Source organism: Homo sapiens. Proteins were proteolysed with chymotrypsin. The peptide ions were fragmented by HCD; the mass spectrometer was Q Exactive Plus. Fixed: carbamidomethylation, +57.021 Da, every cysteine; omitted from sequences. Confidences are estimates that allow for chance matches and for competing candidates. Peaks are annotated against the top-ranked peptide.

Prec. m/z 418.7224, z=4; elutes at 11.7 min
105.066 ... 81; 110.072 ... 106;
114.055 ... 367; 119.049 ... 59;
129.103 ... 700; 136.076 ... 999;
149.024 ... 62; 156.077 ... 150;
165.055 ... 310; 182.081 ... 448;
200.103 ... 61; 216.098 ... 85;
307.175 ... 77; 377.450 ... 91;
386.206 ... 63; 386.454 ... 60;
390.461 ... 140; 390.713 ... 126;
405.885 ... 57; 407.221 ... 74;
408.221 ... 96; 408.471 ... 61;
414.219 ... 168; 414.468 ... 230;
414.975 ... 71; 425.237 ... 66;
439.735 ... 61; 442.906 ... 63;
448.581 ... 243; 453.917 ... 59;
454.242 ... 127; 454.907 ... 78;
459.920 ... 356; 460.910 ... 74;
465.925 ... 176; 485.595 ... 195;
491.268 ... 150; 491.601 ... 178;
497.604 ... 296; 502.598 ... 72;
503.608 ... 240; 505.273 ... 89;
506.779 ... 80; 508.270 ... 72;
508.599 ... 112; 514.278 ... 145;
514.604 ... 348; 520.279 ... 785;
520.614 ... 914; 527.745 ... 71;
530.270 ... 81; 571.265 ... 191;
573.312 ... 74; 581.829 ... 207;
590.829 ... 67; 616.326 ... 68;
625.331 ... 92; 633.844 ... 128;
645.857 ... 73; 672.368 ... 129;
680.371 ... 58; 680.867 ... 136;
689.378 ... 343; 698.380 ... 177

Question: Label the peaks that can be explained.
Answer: imm Y = 136.076, y13+++ 13C = 520.614, y13+++ = 520.279, y1 = 182.081, b1 = 114.055, b13+++ = 497.604, y11+++ = 448.581, precursor-NH3++++ = 414.468, y12+++ 13C = 491.601, precursor-H2O++++ = 414.219, y12+++ = 491.268, y13++++ = 390.461, y11++ = 672.368, b8-H2O++ = 454.242, y13++++ 13C = 390.713, imm H = 110.072, y9++ = 530.270, b12+++ = 454.907, b5++ = 307.175, y10+++ = 405.885

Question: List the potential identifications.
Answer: (+42.01)-ASQKRPSQRHGSKY
Assignment confidence: secure